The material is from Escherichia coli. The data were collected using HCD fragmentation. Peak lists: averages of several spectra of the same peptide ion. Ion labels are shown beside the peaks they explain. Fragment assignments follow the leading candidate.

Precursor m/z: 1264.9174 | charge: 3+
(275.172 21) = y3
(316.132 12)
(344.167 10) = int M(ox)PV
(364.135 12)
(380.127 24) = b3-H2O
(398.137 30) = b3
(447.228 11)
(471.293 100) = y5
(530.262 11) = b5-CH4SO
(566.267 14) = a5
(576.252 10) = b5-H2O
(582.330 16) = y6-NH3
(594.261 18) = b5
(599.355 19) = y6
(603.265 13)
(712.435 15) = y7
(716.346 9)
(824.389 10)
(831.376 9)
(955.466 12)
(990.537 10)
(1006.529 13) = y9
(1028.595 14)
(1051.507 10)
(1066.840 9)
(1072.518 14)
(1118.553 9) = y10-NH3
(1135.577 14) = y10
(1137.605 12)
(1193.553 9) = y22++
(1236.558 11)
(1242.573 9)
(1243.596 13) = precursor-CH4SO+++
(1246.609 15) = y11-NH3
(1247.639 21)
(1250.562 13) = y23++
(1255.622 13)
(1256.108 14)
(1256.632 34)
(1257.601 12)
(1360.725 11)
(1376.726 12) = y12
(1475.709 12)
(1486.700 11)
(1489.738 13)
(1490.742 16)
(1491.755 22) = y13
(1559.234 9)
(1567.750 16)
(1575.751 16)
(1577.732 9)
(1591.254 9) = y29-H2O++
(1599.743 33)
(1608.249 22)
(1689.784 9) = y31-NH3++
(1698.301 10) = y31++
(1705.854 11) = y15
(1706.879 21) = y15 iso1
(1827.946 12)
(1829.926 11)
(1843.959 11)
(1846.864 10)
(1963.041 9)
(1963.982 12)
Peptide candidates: {"YSM(ox)PVPMMNIINGGEHADNN(deam)VDIQEFM(ox)IQPVGAK": 0.55, "YSM(ox)PVPMMNIINGGEHADN(deam)NVDIQEFM(ox)IQPVGAK": 0.25, "YSM(ox)PVPMMNIIN(deam)GGEHADNNVDIQEFM(ox)IQPVGAK": 0.10}
Source protein: Enolase (eno, P0A6P9) | Residues: 144-177 | Taxon: Escherichia coli